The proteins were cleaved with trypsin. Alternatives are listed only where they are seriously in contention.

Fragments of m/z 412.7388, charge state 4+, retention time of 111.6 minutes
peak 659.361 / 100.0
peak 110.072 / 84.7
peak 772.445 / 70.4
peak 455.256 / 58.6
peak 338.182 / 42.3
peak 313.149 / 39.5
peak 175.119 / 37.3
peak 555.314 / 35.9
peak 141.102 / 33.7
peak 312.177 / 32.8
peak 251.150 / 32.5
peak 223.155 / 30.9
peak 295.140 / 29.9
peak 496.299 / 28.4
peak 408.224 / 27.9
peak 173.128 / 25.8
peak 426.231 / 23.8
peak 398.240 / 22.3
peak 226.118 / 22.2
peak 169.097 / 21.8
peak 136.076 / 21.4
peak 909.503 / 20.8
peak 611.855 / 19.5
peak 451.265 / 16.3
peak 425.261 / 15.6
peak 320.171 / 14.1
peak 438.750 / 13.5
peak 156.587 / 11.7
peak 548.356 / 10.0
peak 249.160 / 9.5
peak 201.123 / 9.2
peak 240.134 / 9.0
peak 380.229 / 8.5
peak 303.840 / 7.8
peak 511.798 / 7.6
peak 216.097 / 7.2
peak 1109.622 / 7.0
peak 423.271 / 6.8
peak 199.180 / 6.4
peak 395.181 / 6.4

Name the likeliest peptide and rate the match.
PAGSLISLHIYALHR - secure

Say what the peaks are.
mz,ion
110.072,H immonium
136.076,Y immonium
141.102,a2
169.097,b2
173.128,SL-28 internal
175.119,y1
201.123,SL internal
216.097,AGS internal
223.155,LH-28 internal
226.118,b3
251.150,LH internal
295.140,b4-18
303.840,y7(3+)
312.177,y2
313.149,b4
320.171,SLH-18 internal
338.182,SLH internal
398.240,a5
408.224,b5-18
425.261,y3
426.231,b5
438.750,b9(2+)
451.265,ISLH internal
455.256,y7(2+)
496.299,y4
511.798,y8(2+)
555.314,y9(2+)
611.855,y10(2+)
659.361,y5
772.445,y6
909.503,y7
1109.622,y9

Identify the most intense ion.
At m/z 659.361 the ion is y5, which denotes the last 5 residues (YALHR), charge 1+.

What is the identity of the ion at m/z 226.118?
What appears at m/z 226.118 is b3, namely the first 3 residues (PAG), charge 1+.

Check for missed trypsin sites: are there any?
Count: 0.

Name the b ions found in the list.
b2, b3, b4, b5 and b9.